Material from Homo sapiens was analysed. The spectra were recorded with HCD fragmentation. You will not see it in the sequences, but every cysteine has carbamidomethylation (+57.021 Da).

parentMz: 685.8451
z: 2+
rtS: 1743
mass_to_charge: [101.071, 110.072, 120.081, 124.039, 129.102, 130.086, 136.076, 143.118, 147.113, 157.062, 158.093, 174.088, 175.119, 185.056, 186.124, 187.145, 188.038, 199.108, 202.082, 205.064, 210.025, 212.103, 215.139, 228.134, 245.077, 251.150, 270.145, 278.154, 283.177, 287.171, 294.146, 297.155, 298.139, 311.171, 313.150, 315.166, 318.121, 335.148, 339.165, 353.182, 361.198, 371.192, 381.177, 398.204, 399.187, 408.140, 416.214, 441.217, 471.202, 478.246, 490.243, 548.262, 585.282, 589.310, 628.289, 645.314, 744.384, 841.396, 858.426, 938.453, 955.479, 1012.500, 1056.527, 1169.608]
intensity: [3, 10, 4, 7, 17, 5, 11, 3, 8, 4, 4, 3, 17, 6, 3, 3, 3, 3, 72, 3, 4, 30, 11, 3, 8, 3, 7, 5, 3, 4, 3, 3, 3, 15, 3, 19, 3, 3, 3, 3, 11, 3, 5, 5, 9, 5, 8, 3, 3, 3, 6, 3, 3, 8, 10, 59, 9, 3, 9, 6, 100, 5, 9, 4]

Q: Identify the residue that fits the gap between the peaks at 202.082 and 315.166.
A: Delta = 113.084; match: leucine or isoleucine (L/I) (residue mass 113.084).

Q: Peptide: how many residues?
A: Number of residues: 12.

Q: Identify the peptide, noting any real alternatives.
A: SNLTPNVPNVCR, high

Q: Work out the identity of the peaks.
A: {"y(1)-NH3": 158.093, "a(2)": 174.088, "y(1)": 175.119, "b(2)-NH3": 185.056, "internal LT-CO": 187.145, "internal TP": 199.108, "b(2)": 202.082, "internal PN": 212.103, "internal LT": 215.139, "internal NL": 228.134, "a(3)": 287.171, "b(3)-H2O": 297.155, "b(3)-NH3": 298.139, "internal PNV": 311.171, "internal TPN": 313.150, "b(3)": 315.166, "y(2)-NH3": 318.121, "y(2)": 335.148, "b(4)-H2O": 398.204, "b(4)-NH3": 399.187, "b(4)": 416.214, "internal PNVC": 471.202, "y(8) 2+": 478.246, "y(4)": 548.262, "y(5)-NH3": 628.289, "y(5)": 645.314, "y(6)": 744.384, "y(7)-NH3": 841.396, "y(7)": 858.426, "y(8)-NH3": 938.453, "y(8)": 955.479, "y(9)": 1056.527, "y(10)": 1169.608}

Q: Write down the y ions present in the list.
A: y1, y2, y4, y5, y6, y7, y8, y9 and y10.